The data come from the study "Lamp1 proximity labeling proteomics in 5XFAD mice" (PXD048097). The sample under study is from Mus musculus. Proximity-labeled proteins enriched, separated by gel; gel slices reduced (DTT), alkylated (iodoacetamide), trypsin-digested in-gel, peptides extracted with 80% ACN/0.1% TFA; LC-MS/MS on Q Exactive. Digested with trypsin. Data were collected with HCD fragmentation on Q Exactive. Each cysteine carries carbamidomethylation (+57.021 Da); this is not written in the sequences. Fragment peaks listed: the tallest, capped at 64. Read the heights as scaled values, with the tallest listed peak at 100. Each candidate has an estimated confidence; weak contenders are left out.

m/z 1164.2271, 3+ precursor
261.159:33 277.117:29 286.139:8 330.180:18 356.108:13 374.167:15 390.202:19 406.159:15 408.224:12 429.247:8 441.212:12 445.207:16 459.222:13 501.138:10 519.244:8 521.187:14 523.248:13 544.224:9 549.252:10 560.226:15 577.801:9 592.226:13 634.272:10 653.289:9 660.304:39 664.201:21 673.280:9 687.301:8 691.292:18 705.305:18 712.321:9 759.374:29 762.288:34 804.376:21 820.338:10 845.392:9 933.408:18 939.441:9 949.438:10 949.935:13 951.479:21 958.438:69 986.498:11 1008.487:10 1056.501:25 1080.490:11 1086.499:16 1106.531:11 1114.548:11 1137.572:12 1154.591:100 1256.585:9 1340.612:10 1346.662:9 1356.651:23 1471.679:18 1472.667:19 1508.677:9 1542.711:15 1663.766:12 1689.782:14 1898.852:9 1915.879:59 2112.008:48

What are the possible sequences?
IFEEDAVEFISVPVPEFADSDPANIVHDFNK
Conf.: confident

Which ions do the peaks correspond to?
261.159 (b2), 277.117 (internal-FE), 286.139 (internal-DAV), 374.167 (internal-PEF), 390.202 (b3), 406.159 (internal-FEE), 408.224 (y3), 445.207 (internal-PEFA), 519.244 (b4), 521.187 (internal-FEED), 523.248 (y4), 577.801 (y10++), 634.272 (b5), 660.304 (y5), 687.301 (b6-H2O), 705.305 (b6), 759.374 (y6), 804.376 (b7), 845.392 (y15++), 933.408 (b8), 949.438 (y17-H2O++), 949.935 (y17-NH3++), 958.438 (y17++), 986.498 (y8), 1056.501 (y19++), 1080.490 (b9), 1137.572 (y10-NH3), 1154.591 (y10), 1356.651 (y12), 1471.679 (y13), 1542.711 (y14), 1663.766 (b30-H2O++), 1689.782 (y15), 1898.852 (y17-NH3), 1915.879 (y17), 2112.008 (y19)

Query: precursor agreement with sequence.
Error -0.6 ppm vs. calculated m/z 1164.2278.